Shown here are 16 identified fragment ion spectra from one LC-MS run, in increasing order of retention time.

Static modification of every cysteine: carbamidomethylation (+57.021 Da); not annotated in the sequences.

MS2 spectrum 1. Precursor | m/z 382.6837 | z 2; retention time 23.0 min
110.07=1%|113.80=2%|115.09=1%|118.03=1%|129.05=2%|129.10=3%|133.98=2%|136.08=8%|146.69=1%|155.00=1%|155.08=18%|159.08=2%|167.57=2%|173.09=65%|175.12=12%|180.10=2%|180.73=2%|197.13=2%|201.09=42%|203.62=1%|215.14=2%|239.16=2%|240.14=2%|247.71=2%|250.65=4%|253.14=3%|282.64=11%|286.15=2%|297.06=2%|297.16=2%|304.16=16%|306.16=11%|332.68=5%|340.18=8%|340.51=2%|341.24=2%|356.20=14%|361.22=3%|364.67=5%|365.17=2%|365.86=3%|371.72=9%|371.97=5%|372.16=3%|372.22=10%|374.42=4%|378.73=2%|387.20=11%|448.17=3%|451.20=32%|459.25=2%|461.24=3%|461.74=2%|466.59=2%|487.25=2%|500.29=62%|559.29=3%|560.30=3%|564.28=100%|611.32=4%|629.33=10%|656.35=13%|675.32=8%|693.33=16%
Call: AELM(ox)ER
Estimated probability: 95%
Close rivals: none
Monoisotopic mass: 763.3534 Da
Share of listed intensity explained: 67%
Ion assignments:
173.09  a(2)+
175.12  y(1)+
201.09  b(2)+
250.65  y(4)-CH4SO++
282.64  y(4)++
286.15  y(2)-H2O+
304.16  y(2)+
387.20  y(3)-CH4SO+
451.20  y(3)+
500.29  y(4)-CH4SO+
564.28  y(4)+
629.33  y(5)-CH4SO+
675.32  y(5)-H2O+
693.33  y(5)+

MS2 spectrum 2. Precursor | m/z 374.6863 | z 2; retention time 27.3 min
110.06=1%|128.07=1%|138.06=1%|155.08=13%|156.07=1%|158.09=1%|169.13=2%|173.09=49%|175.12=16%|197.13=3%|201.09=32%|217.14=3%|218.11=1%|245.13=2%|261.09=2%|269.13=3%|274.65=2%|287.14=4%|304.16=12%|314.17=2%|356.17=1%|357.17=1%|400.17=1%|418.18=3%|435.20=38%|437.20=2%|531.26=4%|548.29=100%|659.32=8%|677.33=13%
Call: AELMER
Estimated probability: 95%
Close rivals: none
Monoisotopic mass: 747.3585 Da
Share of listed intensity explained: 90%
Ion assignments:
158.09  y(1)-NH3+
173.09  a(2)+
175.12  y(1)+
201.09  b(2)+
217.14  LM-CO internal
245.13  LM internal
261.09  ME internal
274.65  y(4)++
287.14  y(2)-NH3+
304.16  y(2)+
314.17  b(3)+
418.18  y(3)-NH3+
435.20  y(3)+
531.26  y(4)-NH3+
548.29  y(4)+
659.32  y(5)-H2O+
677.33  y(5)+

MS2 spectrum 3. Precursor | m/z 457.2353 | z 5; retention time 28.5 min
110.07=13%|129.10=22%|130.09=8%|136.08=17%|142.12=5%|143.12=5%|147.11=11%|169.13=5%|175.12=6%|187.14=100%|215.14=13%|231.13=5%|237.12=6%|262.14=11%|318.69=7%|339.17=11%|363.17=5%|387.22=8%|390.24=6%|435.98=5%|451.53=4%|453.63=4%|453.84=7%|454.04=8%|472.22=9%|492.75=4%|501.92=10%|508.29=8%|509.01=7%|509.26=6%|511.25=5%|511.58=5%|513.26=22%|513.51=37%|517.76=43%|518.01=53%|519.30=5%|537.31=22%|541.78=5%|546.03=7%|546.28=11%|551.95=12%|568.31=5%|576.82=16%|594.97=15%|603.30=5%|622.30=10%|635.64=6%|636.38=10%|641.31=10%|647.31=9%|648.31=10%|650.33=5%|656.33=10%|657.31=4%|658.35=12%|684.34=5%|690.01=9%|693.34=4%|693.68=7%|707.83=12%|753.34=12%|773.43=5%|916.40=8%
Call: TLTYRNSMYHNKHVFKDK
Estimated probability: 99%
Close rivals: none
Monoisotopic mass: 2281.1426 Da
Share of listed intensity explained: 45%
Ion assignments:
110.07  immonium H
129.10  y(1)-H2O+
130.09  y(1)-NH3+
136.08  immonium Y
147.11  y(1)+
187.14  a(2)+
215.14  b(2)+
262.14  y(2)+
318.69  y(5)++
387.22  y(6)++
390.24  y(3)+
453.63  parent-H2O^5
453.84  parent-NH3^5
454.04  parent-NH3^5 isotope
508.29  y(8)++
519.30  y(4)-H2O+
537.31  y(4)+
568.31  y(9)-NH3++
576.82  y(9)++
636.38  y(5)+
656.33  y(15)+++
658.35  y(10)++
690.01  y(16)+++
773.43  y(6)+

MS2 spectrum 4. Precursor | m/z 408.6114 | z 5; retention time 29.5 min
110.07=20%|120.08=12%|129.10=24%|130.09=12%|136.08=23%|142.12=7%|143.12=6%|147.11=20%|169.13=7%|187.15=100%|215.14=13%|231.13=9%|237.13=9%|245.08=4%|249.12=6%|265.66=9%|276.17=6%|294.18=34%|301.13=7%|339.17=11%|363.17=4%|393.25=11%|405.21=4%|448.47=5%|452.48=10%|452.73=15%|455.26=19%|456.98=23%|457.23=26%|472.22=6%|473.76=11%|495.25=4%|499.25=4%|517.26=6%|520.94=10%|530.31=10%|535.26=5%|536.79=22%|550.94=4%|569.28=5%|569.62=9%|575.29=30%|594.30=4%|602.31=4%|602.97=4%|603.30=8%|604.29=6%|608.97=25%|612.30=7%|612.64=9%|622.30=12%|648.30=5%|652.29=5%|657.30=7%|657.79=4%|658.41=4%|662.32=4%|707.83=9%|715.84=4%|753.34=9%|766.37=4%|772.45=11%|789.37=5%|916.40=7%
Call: TLTYRNSMYHNKHVFK
Estimated probability: 99%
Close rivals: none
Monoisotopic mass: 2038.0207 Da
Share of listed intensity explained: 59%
Ion assignments:
110.07  immonium H
120.08  immonium F
129.10  y(1)-H2O+
130.09  y(1)-NH3+
136.08  immonium Y
147.11  y(1)+
187.15  a(2)+
215.14  b(2)+
265.66  y(4)++
276.17  y(2)-H2O+
294.18  y(2)+
301.13  YH internal
393.25  y(3)+
405.21  parent-NH3^5
455.26  y(7)++
520.94  y(12)+++
530.31  y(4)+
535.26  TYRN internal
536.79  y(8)++
575.29  y(13)+++
602.31  y(9)++
608.97  y(14)+++
658.41  y(5)+
772.45  y(6)+

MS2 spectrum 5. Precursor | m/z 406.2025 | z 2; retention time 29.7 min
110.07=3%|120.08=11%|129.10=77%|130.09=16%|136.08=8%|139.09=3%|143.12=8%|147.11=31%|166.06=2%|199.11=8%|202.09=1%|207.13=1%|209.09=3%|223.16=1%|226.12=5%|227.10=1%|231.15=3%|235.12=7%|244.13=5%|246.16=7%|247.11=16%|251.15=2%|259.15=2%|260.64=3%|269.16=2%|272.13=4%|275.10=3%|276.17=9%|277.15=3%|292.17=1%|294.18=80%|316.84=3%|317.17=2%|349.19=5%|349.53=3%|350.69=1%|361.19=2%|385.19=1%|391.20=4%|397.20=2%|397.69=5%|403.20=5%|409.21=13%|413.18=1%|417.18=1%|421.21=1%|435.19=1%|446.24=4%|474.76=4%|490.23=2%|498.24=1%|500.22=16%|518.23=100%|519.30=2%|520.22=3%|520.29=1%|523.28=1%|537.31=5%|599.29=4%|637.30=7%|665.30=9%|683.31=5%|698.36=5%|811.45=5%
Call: (pyro)-QYKDFK
Estimated probability: 99%
Close rivals: none
Monoisotopic mass: 810.3912 Da
Share of listed intensity explained: 80%
Ion assignments:
120.08  immonium F
129.10  y(1)-H2O+
130.09  y(1)-NH3+
136.08  immonium Y
147.11  y(1)+
244.13  KD internal
247.11  a(2)+
260.64  y(4)-NH3++
269.16  y(4)++
275.10  b(2)+
276.17  y(2)-H2O+
277.15  y(2)-NH3+
292.17  YK internal
294.18  y(2)+
350.69  y(5)++
385.19  b(3)-H2O+
391.20  y(3)-H2O+
397.20  parent-H2O++
397.69  parent-NH3++
403.20  b(3)+
409.21  y(3)+
490.23  a(4)+
500.22  b(4)-H2O+
518.23  b(4)+
519.30  y(4)-H2O+
537.31  y(4)+
637.30  a(5)+
665.30  b(5)+

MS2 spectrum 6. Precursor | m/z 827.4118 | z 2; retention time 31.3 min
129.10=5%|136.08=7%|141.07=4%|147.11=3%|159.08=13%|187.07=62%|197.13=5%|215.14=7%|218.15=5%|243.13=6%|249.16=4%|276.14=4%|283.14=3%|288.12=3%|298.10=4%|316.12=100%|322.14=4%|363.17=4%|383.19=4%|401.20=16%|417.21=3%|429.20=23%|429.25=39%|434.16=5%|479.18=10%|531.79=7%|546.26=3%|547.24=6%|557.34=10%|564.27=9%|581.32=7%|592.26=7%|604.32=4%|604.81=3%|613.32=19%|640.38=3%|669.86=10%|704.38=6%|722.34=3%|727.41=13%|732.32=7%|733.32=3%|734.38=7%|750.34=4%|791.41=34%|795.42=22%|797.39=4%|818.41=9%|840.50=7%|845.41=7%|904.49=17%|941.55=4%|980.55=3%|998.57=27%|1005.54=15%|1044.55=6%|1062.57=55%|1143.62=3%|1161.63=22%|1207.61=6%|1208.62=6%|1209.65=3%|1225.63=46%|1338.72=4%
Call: GEEIYGTISM(ox)KPNAK
Estimated probability: 99%
Close rivals: none
Monoisotopic mass: 1652.8080 Da
Share of listed intensity explained: 92%
Ion assignments:
129.10  y(1)-H2O+
136.08  immonium Y
147.11  y(1)+
159.08  a(2)+
187.07  b(2)+
197.13  TI-H2O internal
215.14  TI internal
218.15  y(2)+
243.13  EI internal
276.14  M(ox)K internal
283.14  PNA internal
288.12  a(3)+
298.10  b(3)-H2O+
316.12  b(3)+
322.14  YGT internal
363.17  SM(ox)K internal
401.20  a(4)+
429.20  b(4)+
429.25  y(4)+
531.79  y(10)++
557.34  y(5)+
564.27  a(5)+
581.32  y(11)-CH4SO++
592.26  b(5)+
613.32  y(11)++
640.38  y(6)-CH4SO+
669.86  y(12)++
704.38  y(6)+
722.34  a(7)+
727.41  y(7)-CH4SO+
732.32  b(7)-H2O+
734.38  y(13)++
750.34  b(7)+
791.41  y(7)+
795.42  parent-CH4SO++
818.41  parent-H2O++
840.50  y(8)-CH4SO+
845.41  b(8)-H2O+
904.49  y(8)+
941.55  y(9)-CH4SO+
998.57  y(10)-CH4SO+
1005.54  y(9)+
1044.55  y(10)-H2O+
1062.57  y(10)+
1161.63  y(11)-CH4SO+
1207.61  y(11)-H2O+
1208.62  y(11)-H2O+ isotope
1225.63  y(11)+
1338.72  y(12)+

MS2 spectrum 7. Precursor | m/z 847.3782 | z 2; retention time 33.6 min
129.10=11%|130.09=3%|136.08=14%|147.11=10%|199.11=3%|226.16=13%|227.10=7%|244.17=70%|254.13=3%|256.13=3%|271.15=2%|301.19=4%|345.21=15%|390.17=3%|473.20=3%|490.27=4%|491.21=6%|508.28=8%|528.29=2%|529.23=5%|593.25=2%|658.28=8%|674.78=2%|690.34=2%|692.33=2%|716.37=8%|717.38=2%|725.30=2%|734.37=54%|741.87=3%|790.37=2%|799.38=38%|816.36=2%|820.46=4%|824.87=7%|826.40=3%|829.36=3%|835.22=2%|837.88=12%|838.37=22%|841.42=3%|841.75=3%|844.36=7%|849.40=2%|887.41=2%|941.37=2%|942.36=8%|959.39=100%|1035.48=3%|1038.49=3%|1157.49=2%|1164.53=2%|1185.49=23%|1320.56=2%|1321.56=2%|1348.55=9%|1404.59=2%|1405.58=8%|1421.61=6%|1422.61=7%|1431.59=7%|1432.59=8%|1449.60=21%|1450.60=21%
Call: NREEEWDPEYTPK as its M+1 isotope
Estimated probability: 90%
Close rivals: none
Monoisotopic mass: 1691.7427 Da
Share of listed intensity explained: 85%
Ion assignments:
129.10  y(1)-H2O+
130.09  y(1)-NH3+
136.08  immonium Y
147.11  y(1)+
199.11  TP internal
226.16  y(2)-H2O+
227.10  PE internal
244.17  y(2)+
254.13  b(2)-NH3+
271.15  b(2)+
345.21  y(3)+
390.17  PEY internal
490.27  y(4)-H2O+
491.21  PEYT internal
508.28  y(4)+
529.23  b(4)+
593.25  b(9)++
658.28  b(5)+
674.78  b(10)++
716.37  y(6)-H2O+
725.30  b(11)++
734.37  y(6)+
816.36  a(6)+
837.88  parent-H2O++
838.37  parent-NH3++
844.36  b(6)+
849.40  y(7)+
941.37  b(7)-H2O+
942.36  b(7)-NH3+
959.39  b(7)+
1035.48  y(8)+
1157.49  a(9)+
1164.53  y(9)+
1185.49  b(9)+
1348.55  b(10)+
1404.59  y(11)-H2O+
1405.58  y(11)-NH3+
1421.61  a(11)+
1422.61  y(11)+
1431.59  b(11)-H2O+
1432.59  b(11)-H2O+ isotope
1449.60  b(11)+
1450.60  b(11)+ isotope

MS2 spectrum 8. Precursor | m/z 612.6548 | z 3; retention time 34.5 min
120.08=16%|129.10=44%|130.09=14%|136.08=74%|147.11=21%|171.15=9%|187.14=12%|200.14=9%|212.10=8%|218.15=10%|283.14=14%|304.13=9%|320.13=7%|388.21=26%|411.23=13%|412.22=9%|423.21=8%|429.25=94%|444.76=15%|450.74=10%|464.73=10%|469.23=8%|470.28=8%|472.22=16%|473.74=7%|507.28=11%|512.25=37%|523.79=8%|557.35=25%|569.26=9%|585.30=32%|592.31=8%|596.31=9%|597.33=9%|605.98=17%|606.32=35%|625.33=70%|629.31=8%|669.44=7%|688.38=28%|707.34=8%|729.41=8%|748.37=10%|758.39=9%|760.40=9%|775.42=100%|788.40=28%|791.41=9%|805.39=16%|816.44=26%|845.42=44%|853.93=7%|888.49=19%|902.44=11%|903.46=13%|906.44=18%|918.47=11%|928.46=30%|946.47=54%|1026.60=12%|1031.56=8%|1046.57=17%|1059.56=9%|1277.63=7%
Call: (ac)-RGEEIYGTISMKPNAK
Estimated probability: 90%
Close rivals: none
Monoisotopic mass: 1834.9247 Da
Share of listed intensity explained: 46%
Ion assignments:
129.10  y(1)-H2O+
130.09  y(1)-NH3+
136.08  immonium Y
147.11  y(1)+
200.14  y(2)-H2O+
212.10  PN internal
218.15  y(2)+
283.14  PNA internal
388.21  y(7)++
411.23  y(4)-H2O+
412.22  y(4)-NH3+
429.25  y(4)+
444.76  y(8)++
523.79  y(10)++
557.35  y(5)+
688.38  y(6)+
758.39  y(7)-NH3+
775.42  y(7)+
845.42  b(15)++
1046.57  y(10)+

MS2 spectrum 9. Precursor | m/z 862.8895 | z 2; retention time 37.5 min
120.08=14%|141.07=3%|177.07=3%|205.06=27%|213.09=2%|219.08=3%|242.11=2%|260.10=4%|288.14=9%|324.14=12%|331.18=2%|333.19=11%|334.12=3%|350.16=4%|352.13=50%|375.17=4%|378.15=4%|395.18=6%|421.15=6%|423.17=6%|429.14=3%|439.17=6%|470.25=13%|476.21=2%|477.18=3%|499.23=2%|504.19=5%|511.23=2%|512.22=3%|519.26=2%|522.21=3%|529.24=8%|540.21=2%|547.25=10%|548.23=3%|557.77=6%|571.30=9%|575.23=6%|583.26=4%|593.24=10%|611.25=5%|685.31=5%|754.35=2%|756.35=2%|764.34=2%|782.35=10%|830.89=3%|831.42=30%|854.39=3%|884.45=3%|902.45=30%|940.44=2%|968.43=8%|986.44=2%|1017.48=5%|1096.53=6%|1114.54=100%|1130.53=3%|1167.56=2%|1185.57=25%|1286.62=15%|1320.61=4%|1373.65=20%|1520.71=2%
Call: M(ox)GFSTAPDAPYTHWK
Estimated probability: 99%
Close rivals: none
Monoisotopic mass: 1723.7664 Da
Share of listed intensity explained: 81%
Ion assignments:
120.08  immonium F
141.07  b(2)-CH4SO+
177.07  a(2)+
205.06  b(2)+
213.09  PD internal
288.14  b(3)-CH4SO+
324.14  a(3)+
333.19  y(2)+
334.12  b(3)-H2O+
352.13  b(3)+
375.17  b(4)-CH4SO+
421.15  b(4)-H2O+
439.17  b(4)+
470.25  y(3)+
499.23  PYTH internal
522.21  b(5)-H2O+
540.21  b(5)+
547.25  b(6)-CH4SO+
557.77  y(9)++
571.30  y(4)+
583.26  a(6)+
593.24  b(6)-H2O+
611.25  b(6)+
685.31  PYTHW internal
830.89  parent-CH4SO++
831.42  y(6)+
884.45  y(7)-H2O+
902.45  y(7)+
1017.48  y(8)+
1096.53  y(9)-H2O+
1114.54  y(9)+
1167.56  y(10)-H2O+
1185.57  y(10)+
1286.62  y(11)+
1373.65  y(12)+
1520.71  y(13)+

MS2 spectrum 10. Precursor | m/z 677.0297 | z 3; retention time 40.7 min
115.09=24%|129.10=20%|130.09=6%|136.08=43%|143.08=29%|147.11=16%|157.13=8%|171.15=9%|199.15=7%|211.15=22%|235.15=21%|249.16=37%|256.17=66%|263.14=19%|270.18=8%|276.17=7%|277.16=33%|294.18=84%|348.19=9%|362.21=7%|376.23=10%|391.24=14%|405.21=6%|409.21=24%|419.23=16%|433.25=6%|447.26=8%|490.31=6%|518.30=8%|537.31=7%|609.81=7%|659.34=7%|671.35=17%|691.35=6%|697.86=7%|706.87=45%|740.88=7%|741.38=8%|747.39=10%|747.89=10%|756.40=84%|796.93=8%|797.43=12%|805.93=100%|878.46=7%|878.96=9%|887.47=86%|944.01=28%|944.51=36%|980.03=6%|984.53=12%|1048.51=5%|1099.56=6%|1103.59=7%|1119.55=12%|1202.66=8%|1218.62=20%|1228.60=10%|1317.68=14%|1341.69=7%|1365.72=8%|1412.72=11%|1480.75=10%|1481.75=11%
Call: AALYVVAIEDRQYKDFK
Estimated probability: 99%
Close rivals: none
Monoisotopic mass: 2028.0680 Da
Share of listed intensity explained: 83%
Ion assignments:
115.09  a(2)+
129.10  y(1)-H2O+
130.09  y(1)-NH3+
136.08  immonium Y
143.08  b(2)+
147.11  y(1)+
171.15  VV-CO internal
199.15  VV internal
235.15  YV-CO internal
256.17  b(3)+
263.14  YV internal
270.18  VVA internal
276.17  y(2)-H2O+
277.16  y(2)-NH3+
294.18  y(2)+
348.19  ALY internal
362.21  YVV internal
376.23  LYV internal
391.24  a(4)+
409.21  y(3)+
419.23  b(4)+
433.25  YVVA internal
447.26  ALYV internal
490.31  a(5)+
518.30  b(5)+
537.31  y(4)+
671.35  y(10)++
697.86  y(11)-H2O++
706.87  y(11)++
747.39  y(12)-H2O++
747.89  y(12)-H2O++ isotope
756.40  y(12)++
796.93  y(13)-H2O++
797.43  y(13)-NH3++
805.93  y(13)++
878.46  y(14)-H2O++
878.96  y(14)-NH3++
887.47  y(14)++
944.01  y(15)++
944.51  y(15)++ isotope
984.53  y(7)+
1099.56  y(8)+
1228.60  y(9)+
1341.69  y(10)+
1412.72  y(11)+

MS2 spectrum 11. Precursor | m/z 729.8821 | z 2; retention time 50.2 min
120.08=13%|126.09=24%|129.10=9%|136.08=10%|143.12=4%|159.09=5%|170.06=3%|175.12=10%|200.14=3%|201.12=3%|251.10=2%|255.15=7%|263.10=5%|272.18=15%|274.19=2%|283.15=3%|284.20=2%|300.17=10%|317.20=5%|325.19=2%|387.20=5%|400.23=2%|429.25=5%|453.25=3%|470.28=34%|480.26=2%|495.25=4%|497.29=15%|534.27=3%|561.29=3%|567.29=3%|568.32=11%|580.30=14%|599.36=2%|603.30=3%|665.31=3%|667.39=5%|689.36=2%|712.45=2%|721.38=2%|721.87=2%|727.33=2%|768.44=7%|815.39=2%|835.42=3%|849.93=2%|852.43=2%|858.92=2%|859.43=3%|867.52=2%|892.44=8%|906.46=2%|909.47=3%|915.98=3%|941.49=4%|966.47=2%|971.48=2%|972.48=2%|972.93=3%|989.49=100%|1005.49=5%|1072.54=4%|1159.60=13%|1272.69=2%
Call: WLK(ac)PGGLMFPDR
Estimated probability: 99%
Close rivals: none
Monoisotopic mass: 1457.7489 Da
Share of listed intensity explained: 65%
Ion assignments:
120.08  immonium F
126.09  immonium K(ac)-NH3
143.12  immonium K(ac)
159.09  immonium W
175.12  y(1)+
272.18  a(2)+
284.20  LK(ac) internal
300.17  b(2)+
325.19  K(ac)PG internal
387.20  y(3)+
453.25  b(3)-NH3+
470.28  b(3)+
495.25  y(9)++
534.27  y(4)+
580.30  y(10)++
603.30  PGGLMF internal
665.31  y(5)+
835.42  y(7)+
892.44  y(8)+
971.48  y(9)-H2O+
972.48  y(9)-H2O+ isotope
989.49  y(9)+
1159.60  y(10)+
1272.69  y(11)+

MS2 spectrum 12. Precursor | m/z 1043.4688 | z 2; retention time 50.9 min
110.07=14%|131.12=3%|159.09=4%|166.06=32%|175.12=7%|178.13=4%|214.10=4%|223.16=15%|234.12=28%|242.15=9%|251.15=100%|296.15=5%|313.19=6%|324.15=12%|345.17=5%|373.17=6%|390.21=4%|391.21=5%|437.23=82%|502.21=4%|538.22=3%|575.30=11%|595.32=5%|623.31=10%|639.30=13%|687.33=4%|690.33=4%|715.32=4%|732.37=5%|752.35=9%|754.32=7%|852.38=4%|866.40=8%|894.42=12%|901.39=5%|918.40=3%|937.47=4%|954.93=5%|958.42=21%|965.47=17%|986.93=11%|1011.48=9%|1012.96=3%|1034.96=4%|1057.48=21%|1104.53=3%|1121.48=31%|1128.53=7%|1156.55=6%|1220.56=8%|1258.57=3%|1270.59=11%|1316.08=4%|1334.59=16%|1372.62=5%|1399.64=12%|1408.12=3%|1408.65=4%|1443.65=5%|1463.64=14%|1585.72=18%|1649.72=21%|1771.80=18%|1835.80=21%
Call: IHWWEN(deam)VYGFDMSCIK
Estimated probability: 85%
Close rivals: anything else 15%
Monoisotopic mass: 2084.9125 Da
Share of listed intensity explained: 47%
Ion assignments:
110.07  immonium H
159.09  immonium W
223.16  a(2)+
251.15  b(2)+
296.15  HW-CO internal
324.15  HW internal
345.17  WW-CO internal
373.17  WW internal
437.23  b(3)+
502.21  WWE internal
595.32  a(4)+
623.31  b(4)+
752.35  b(5)+
918.40  y(14)++
986.93  y(15)++
1034.96  parent-NH3++
1334.59  y(11)+
1463.64  y(12)+
1649.72  y(13)+
1835.80  y(14)+

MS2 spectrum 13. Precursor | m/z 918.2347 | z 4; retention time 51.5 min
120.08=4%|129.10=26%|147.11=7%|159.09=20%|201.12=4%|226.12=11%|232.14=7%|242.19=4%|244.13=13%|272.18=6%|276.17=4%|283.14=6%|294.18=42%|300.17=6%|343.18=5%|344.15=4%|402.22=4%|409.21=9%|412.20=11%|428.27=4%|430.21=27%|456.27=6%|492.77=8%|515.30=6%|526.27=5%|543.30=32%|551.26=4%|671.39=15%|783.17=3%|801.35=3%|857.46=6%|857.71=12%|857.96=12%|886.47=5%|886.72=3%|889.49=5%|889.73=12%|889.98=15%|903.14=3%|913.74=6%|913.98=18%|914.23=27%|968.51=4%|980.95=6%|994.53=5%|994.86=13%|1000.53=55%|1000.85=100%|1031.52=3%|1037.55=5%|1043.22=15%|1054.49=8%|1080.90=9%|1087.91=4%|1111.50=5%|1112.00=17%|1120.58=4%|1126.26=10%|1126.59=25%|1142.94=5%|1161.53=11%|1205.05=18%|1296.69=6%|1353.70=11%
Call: DKWLKPGGLMFPDRAALYVVAIEDRQYKDFK
Estimated probability: 90%
Close rivals: none
Monoisotopic mass: 3668.9177 Da
Share of listed intensity explained: 58%
Ion assignments:
120.08  immonium F
129.10  y(1)-H2O+
147.11  y(1)+
159.09  immonium W
226.12  b(2)-H2O+
242.19  LK internal
244.13  b(2)+
272.18  WL-CO internal
276.17  y(2)-H2O+
294.18  y(2)+
300.17  WL internal
402.22  a(3)+
409.21  y(3)+
412.20  b(3)-H2O+
428.27  KWL internal
430.21  b(3)+
492.77  y(7)++
515.30  a(4)+
526.27  b(4)-NH3+
543.30  b(4)+
671.39  b(5)+
857.46  y(29)++++
913.74  parent-H2O++++
913.98  parent-NH3++++
914.23  parent-NH3++++ isotope
1000.53  y(26)+++
1043.22  y(27)+++
1087.91  b(28)+++
1126.26  b(29)+++
1126.59  b(29)+++ isotope
1142.94  y(29)+++
1353.70  b(12)-NH3+

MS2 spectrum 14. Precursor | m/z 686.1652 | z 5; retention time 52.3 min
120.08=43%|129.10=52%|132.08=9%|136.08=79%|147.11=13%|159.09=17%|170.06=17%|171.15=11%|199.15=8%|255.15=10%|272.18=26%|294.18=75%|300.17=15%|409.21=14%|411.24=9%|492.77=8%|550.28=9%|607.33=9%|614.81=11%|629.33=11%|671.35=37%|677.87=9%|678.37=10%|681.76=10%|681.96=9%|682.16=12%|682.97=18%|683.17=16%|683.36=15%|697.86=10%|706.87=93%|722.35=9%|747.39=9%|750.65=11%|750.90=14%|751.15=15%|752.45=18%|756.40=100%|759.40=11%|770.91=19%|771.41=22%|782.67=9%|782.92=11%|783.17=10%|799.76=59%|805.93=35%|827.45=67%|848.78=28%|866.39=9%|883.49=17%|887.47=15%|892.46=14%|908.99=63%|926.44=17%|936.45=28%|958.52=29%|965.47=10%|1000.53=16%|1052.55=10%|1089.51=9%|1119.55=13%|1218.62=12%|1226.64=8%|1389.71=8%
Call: WLKPGGLMFPDRAALYVVAIEDRQYKDFK
Estimated probability: 99%
Close rivals: none
Monoisotopic mass: 3425.7958 Da
Share of listed intensity explained: 74%
Ion assignments:
120.08  immonium F
129.10  y(1)-H2O+
136.08  immonium Y
147.11  y(1)+
159.09  immonium W
171.15  VV-CO internal
199.15  VV internal
272.18  a(2)+
294.18  y(2)+
300.17  b(2)+
409.21  y(3)+
411.24  b(3)-NH3+
492.77  y(7)++
550.28  y(8)++
614.81  y(9)++
671.35  y(10)++
697.86  y(11)-H2O++
706.87  y(11)++
747.39  y(12)-H2O++
752.45  b(7)+
756.40  y(12)++
770.91  b(14)++
771.41  b(14)++ isotope
799.76  y(20)+++
805.93  y(13)++
827.45  b(15)++
848.78  y(21)+++
883.49  b(8)+
887.47  y(14)++
892.46  y(22)+++
908.99  b(16)++
958.52  b(17)++
1000.53  y(26)+++

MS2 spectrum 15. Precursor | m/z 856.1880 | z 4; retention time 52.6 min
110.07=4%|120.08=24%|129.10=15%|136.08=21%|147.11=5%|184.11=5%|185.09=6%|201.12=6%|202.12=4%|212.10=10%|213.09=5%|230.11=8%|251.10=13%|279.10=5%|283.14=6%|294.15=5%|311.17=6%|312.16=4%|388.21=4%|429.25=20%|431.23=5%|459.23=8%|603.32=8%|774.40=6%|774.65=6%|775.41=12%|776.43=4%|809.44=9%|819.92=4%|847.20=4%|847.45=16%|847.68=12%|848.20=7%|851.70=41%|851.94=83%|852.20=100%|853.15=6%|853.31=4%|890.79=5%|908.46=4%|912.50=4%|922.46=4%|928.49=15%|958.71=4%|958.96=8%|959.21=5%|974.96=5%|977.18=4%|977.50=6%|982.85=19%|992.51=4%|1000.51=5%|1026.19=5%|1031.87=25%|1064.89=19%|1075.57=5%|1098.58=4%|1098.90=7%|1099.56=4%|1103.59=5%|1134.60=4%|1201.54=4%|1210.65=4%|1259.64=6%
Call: QTVFYLEDYLTVRRGEEIYGTISMKPNAK
Estimated probability: 90%
Close rivals: none
Monoisotopic mass: 3420.7388 Da
Share of listed intensity explained: 73%
Ion assignments:
120.08  immonium F
129.10  y(1)-H2O+
136.08  immonium Y
147.11  y(1)+
201.12  y(2)-NH3+
202.12  a(2)+
212.10  b(2)-H2O+
213.09  b(2)-NH3+
230.11  b(2)+
251.10  DY-CO internal
279.10  DY internal
283.14  PNA internal
311.17  b(3)-H2O+
312.16  b(3)-NH3+
388.21  y(7)++
429.25  y(4)+
459.23  b(4)-NH3+
775.41  y(7)+
809.44  y(21)+++
851.70  parent-H2O++++
851.94  parent-NH3++++
852.20  parent-NH3++++ isotope
890.79  y(23)+++
928.49  y(24)+++
977.50  b(16)-NH3++
982.85  y(25)+++
1031.87  y(26)+++
1064.89  y(27)+++
1075.57  y(19)++
1098.58  y(28)+++

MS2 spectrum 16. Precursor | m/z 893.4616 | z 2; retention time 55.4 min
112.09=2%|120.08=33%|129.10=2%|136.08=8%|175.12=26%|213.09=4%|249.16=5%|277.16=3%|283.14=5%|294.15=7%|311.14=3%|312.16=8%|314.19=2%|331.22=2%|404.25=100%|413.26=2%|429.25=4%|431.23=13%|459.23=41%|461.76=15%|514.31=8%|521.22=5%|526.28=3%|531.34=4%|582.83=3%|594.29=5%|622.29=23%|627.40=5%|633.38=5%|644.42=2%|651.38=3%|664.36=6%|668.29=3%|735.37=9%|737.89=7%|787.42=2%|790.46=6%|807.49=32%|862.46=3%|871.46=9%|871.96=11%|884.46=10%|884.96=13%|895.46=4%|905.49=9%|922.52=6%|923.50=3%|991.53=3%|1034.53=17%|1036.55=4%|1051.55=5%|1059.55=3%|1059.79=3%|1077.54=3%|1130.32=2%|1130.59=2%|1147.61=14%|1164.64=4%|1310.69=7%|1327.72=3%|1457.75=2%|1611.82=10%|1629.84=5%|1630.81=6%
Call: (pyro)-QTVFYLEDYLTVRR
Estimated probability: 99%
Close rivals: none
Monoisotopic mass: 1784.9097 Da
Share of listed intensity explained: 69%
Ion assignments:
112.09  immonium R-NH3
120.08  immonium F
136.08  immonium Y
175.12  y(1)+
213.09  b(2)+
249.16  YL-CO internal
277.16  YL internal
283.14  FY-CO internal
294.15  b(3)-H2O+
311.14  FY internal
312.16  b(3)+
314.19  y(2)-NH3+
331.22  y(2)+
413.26  y(3)-NH3+
431.23  a(4)+
459.23  b(4)+
461.76  y(7)++
514.31  y(4)-NH3+
521.22  YLED internal
526.28  y(8)++
531.34  y(4)+
582.83  y(9)++
594.29  a(5)+
622.29  b(5)+
627.40  y(5)-NH3+
644.42  y(5)+
664.36  y(10)++
735.37  b(6)+
737.89  y(11)++
787.42  y(12)++
790.46  y(6)-NH3+
807.49  y(6)+
884.46  parent-H2O++
884.96  parent-NH3++
905.49  y(7)-NH3+
922.52  y(7)+
1034.53  y(8)-NH3+
1051.55  y(8)+
1147.61  y(9)-NH3+
1164.64  y(9)+
1310.69  y(10)-NH3+
1327.72  y(10)+
1457.75  y(11)-NH3+
1611.82  b(13)+

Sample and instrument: Sample species: Homo sapiens. The digesting enzyme was trypsin. MS/MS fragmentation: HCD.